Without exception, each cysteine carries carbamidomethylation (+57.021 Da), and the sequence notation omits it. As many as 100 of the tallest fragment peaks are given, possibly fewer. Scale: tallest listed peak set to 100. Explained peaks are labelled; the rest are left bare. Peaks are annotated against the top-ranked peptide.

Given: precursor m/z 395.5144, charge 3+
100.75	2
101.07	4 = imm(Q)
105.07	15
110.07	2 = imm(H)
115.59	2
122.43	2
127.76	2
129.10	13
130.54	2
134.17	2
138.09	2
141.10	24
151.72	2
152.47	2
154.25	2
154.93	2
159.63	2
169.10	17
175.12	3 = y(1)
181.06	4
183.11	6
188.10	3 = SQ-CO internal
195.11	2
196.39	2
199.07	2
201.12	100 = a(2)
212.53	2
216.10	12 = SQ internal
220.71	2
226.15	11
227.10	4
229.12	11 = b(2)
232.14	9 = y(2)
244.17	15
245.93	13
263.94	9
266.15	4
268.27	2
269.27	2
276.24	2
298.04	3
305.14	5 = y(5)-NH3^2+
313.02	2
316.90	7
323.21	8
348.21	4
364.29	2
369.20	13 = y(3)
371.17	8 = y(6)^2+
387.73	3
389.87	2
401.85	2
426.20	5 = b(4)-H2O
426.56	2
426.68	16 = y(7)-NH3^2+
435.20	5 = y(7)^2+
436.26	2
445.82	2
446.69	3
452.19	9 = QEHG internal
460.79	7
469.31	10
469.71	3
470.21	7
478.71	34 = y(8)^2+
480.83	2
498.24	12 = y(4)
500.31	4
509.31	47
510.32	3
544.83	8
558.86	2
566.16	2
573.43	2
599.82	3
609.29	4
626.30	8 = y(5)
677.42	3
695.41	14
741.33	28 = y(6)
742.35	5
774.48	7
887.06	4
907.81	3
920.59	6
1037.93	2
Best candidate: N(deam)LSQDQEHGR
Probability: 99%
Modifications: deamidation on N1
Molecular formula: C46H73N17O20
Intensity explained: 44%
Order not shown by the fragments: N1-L2

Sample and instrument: This sample is of Homo sapiens origin. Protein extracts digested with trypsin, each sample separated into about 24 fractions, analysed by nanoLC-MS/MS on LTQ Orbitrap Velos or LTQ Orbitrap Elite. Cleavage enzyme: trypsin. Fragmented using HCD.